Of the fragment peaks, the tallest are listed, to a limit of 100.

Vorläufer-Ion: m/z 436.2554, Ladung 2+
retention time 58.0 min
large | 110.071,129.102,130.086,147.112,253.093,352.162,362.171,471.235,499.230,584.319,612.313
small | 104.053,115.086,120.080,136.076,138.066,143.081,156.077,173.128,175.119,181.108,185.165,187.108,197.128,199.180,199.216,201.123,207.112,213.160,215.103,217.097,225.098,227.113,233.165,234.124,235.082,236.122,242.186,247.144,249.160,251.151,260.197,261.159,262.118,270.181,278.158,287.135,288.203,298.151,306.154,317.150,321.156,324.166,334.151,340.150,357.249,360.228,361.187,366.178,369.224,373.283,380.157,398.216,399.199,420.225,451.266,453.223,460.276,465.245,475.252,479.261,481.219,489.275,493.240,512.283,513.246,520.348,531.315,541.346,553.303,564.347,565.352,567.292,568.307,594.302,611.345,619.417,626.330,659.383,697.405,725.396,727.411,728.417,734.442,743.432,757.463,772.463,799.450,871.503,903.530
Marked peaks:
499.230 b(4)
110.071 immonium H
253.093 b(2)
352.162 b(3)
612.313 b(5)
147.112 y(1)
130.086 y(1)-NH3
129.102 y(1)-H2O
362.171 int(DVF)
584.319 a(5)
471.235 a(4)
334.151 b(3)-H2O
260.197 y(2)
120.080 immonium F
871.503 prec
734.442 y(6)
475.252 int(DVFL)
215.103 int(DV)
247.144 int(VF)
619.417 y(5)
373.283 y(3)
324.166 a(3)
520.348 y(4)
360.228 int(VFL)
242.186 y(2)-H2O
725.396 b(6)
261.159 int(FL)
481.219 b(4)-H2O
594.302 b(5)-H2O
233.165 int(FL-CO)
235.082 b(2)-H2O
697.405 a(6)
187.108 int(DV-CO)
225.098 a(2)
ID: HDVFLLK (0.99)
Molecular formula: C42H66N10O10 | Mass error: -0.1 ppm | Bond coverage: 6 of 6 | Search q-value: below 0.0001 | Protein: Uncharacterized protein (g.18179, A0A1B6FYU9) | Neutral mass: 870.496 Da

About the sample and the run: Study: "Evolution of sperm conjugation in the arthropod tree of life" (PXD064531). Proteins were subjected to digestion with trypsin. Note that the instrument was Orbitrap Fusion Lumos.